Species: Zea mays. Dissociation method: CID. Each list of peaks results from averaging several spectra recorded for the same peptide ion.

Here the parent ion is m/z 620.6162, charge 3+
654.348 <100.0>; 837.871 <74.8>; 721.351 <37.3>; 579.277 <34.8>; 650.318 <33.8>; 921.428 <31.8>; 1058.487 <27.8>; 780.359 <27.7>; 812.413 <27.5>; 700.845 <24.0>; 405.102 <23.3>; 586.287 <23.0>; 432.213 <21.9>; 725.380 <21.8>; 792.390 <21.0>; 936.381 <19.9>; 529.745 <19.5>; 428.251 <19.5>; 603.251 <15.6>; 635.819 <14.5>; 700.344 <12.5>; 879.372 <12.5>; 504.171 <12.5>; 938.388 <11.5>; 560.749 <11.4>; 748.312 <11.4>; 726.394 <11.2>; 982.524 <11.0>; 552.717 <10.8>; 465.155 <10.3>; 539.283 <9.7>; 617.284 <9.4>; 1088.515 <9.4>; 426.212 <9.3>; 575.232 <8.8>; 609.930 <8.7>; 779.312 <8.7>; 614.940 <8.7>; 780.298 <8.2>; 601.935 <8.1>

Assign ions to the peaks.
432.213 y4; 579.277 y5 +F; 650.318 y6 +A; 721.351 y7 +A; 792.390 y8 +A; 921.428 y9 +E; 1058.487 y10 +H; 529.745 y10²⁺; 586.287 y11²⁺ +I; 635.819 y12²⁺ +V; 700.344 y13²⁺ +E; 780.359 y14²⁺ +C[+57.0215]; 837.871 y15²⁺ +D; 614.940 precursor-NH3³⁺; 405.102 internal-DC[+57.0215]E; 504.171 internal-DC[+57.0215]EV

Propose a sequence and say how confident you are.
GQDC[+57.0215]EVIHEAAAFAGER
Reliability: confident

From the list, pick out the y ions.
y4, y5, y6, y7, y8, y9, y10, y11, y12, y13, y14 and y15.

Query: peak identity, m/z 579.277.
The signal at m/z 579.277 corresponds to y5, namely the last 5 residues (FAGER), charge 1+.